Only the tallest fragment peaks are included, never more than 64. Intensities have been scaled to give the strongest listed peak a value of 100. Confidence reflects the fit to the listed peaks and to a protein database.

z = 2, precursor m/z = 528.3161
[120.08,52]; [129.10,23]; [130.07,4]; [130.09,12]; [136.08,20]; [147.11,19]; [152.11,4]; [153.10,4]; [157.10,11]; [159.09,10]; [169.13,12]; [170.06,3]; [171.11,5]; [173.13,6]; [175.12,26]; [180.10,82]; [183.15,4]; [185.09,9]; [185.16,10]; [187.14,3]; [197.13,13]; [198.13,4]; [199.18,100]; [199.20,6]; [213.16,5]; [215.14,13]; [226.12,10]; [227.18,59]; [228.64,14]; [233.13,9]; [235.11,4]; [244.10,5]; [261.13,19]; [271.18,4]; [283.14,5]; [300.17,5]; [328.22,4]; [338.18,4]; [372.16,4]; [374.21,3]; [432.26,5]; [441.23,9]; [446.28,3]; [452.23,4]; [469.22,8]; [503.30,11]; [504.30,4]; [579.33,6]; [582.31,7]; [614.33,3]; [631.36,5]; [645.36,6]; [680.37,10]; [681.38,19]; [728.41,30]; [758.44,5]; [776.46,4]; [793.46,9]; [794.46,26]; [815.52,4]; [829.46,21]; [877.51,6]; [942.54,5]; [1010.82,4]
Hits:
1) ILTPQGWLK: 99%
Modified residues: none
Molecular formula: C51H82N12O12
Calculated mass: 1054.6175 Da
Intensity explained: 40%
Precursor neutral mass: 1054.618 Da
Assignments:
y1: 147.11
y3: 446.28
y4: 503.30
y5: 631.36
y6: 728.41
y7: 829.46
y8: 942.54
b2: 227.18
b3: 328.22
y1-18: 129.10
y1-17: 130.09
y5-17: 614.33
a2: 199.18
int PQG: 283.14
int QGW: 372.16
int PQGW: 469.22
int PQGWL: 582.31
immonium W: 159.09

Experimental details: The proteins underwent trypsin digestion. These are HCD spectra acquired on Q Exactive HF.